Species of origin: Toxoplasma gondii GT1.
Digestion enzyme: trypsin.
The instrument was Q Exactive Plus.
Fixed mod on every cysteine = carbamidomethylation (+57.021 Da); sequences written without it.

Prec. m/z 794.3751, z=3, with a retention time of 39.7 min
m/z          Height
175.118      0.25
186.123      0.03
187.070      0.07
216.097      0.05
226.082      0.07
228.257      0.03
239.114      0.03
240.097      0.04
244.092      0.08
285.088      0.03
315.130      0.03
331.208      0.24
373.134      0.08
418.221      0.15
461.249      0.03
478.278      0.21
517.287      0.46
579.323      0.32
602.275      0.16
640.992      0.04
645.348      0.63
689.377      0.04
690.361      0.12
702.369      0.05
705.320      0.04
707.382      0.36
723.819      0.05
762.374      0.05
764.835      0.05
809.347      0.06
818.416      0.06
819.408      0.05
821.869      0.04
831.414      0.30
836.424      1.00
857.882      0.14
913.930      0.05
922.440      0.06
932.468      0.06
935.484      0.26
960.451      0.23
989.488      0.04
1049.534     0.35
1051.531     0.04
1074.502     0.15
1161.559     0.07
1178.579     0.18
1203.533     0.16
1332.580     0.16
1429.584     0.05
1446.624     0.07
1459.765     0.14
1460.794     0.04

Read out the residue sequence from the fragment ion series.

Precursor: m/z 794.3751; charge: 3+; neutral mass: 2380.103 Da.

The y ladder begins at 19.018 (water plus a proton) and is read from the C-terminus:
y1 175.118: +156.100 = R
y? 331.208: +156.090 = a gap, perhaps R, or G + V
y? 478.278: +147.070 = F
y? 579.323: +101.045 = T
y? 707.382: +128.059 = Q
y? 836.424: +129.042 = E
y? 935.484: +99.060 = V
y? 1049.534: +114.050 = N
y? 1178.579: +129.045 = E
Between the last y ion and the whole peptide (MH+): 1202.53 = a gap, left open

Here is the b series, read from the N-terminus and starting from a proton (1.007):
b? 418.221: +417.214 = a gap, left open
b? 517.287: +99.066 = V
b? 645.348: +128.061 = Q
b? 702.369: +57.021 = G
b? 831.414: +129.045 = E
b? 960.451: +129.037 = E
b? 1074.502: +114.051 = N
b? 1203.533: +129.031 = E
b? 1332.580: +129.047 = E
b? 1446.624: +114.044 = N

The steps fix [417.214 Da]VQGEENEENVEQTF[156.090 Da]R, where a mass stands for residues that they leave open.

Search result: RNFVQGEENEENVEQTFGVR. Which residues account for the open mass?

RNF weighs 417.212, for the gap of 417.214.
GV weighs 156.090, for the gap of 156.090.
Total: 2380.104 Da calculated, 2380.103 Da from the precursor.

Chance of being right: 99%
Annotation:
* 175.118 = y1
* 187.070 = internal GE
* 216.097 = internal EN-CO
* 226.082 = internal EN-H2O
* 244.092 = internal EN
* 315.130 = internal QGE
* 331.208 = y3
* 373.134 = internal EEN
* 418.221 = b3
* 461.249 = y4-NH3
* 478.278 = y4
* 517.287 = b4
* 579.323 = y5
* 602.275 = b10++
* 645.348 = b5
* 689.377 = y6-H2O
* 690.361 = y6-NH3
* 702.369 = b6
* 707.382 = y6
* 723.819 = b12++
* 764.835 = b13-NH3++
* 818.416 = y7-H2O
* 819.408 = y7-NH3
* 831.414 = b7
* 836.424 = y7
* 935.484 = y8
* 960.451 = b8
* 1049.534 = y9
* 1074.502 = b9
* 1161.559 = y10-NH3
* 1178.579 = y10
* 1203.533 = b10
* 1332.580 = b11
* 1429.584 = b12-NH3
* 1446.624 = b12